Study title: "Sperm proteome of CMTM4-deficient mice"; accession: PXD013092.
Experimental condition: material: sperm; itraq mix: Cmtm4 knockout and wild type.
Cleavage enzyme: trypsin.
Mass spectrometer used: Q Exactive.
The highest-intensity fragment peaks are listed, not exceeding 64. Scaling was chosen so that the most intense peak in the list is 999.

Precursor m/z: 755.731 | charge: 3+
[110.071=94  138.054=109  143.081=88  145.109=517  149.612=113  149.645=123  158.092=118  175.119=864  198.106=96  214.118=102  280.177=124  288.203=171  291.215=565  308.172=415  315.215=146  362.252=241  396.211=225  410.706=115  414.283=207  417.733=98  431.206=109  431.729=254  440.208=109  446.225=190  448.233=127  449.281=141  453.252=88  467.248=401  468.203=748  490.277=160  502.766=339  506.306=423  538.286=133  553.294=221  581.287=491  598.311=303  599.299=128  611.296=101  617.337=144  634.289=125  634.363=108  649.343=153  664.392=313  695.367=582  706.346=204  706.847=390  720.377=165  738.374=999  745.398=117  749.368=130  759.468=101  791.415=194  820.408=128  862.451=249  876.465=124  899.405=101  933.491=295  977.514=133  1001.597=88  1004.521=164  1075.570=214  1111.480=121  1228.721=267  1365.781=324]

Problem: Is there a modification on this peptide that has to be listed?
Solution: Yes, the peptide is modified: an iTRAQ 4-plex tag on K23.

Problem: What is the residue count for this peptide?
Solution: Length: 23 residues.

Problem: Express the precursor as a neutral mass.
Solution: 2264.171 Da, where the mass equals 3 times (m/z − 1.00728).

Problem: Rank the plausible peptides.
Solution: LAQQHAAAAAAAAAATNQQGSAK(itraq4) - near certain, 99%

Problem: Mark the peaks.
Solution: 291.215 y1+, 362.252 y2+, 449.281 y3+, 506.306 y4+, 634.363 y5+, 876.465 y7+, 977.514 y8+, 649.343 b6+, 720.377 b7+, 791.415 b8+, 396.211 b8++, 862.451 b9+, 431.729 b9++, 933.491 b10+, 467.248 b10++, 1004.521 b11+, 502.766 b11++, 1075.570 b12+, 538.286 b12++, 695.367 b16++, 617.337 y5-NH3+, 745.398 y6-NH3+, 214.118 internal AAA, 110.071 imm. H, 145.109 cleaved tag

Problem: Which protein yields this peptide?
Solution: F-box-like/WD repeat-containing protein TBL1XR1 (Tbl1xr1, Q8BHJ5), residues 103 to 125.